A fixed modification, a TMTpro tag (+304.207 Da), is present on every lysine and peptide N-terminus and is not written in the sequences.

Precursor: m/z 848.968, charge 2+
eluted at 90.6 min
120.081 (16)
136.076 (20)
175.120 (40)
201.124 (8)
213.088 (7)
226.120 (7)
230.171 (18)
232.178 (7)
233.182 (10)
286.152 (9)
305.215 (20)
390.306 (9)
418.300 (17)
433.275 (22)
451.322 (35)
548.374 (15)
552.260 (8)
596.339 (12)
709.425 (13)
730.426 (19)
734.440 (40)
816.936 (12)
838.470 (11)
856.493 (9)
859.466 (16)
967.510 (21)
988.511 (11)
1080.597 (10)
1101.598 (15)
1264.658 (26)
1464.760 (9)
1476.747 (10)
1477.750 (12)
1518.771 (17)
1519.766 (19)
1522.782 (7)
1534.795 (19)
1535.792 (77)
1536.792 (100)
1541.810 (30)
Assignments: 136.076 is Y immonium; 175.120 is y(1); 286.152 is y(2)-NH3; 305.215 is whole tag; 433.275 is b(1); 596.339 is b(2); 709.425 is b(3); 730.426 is y(6); 838.470 is b(4); 859.466 is y(7); 967.510 is b(5); 988.511 is y(8); 1080.597 is b(6); 1101.598 is y(9); 1264.658 is y(10)
Candidate: QYLEELQSVQR
Match confidence: confident, 99%
PTMs: only the fixed ones; Monoisotopic mass: 1695.9116 Da; Matched intensity: 34%; Bond coverage: 7 of 10; Source protein: Myosin phosphatase Rho-interacting protein (Mprip, P97434); Location: 807-817; Species: Mus musculus; Precursor neutral mass: 1695.921 Da; Order taken from the database: Q7-Q10

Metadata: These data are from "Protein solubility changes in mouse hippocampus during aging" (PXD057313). Taxonomy: Mus musculus. Sample conditions: run type: fraction series; material: hippocampus; fraction: 40. Digest: trypsin. Instrument used: Orbitrap Exploris 480. Fragmentation used: HCD.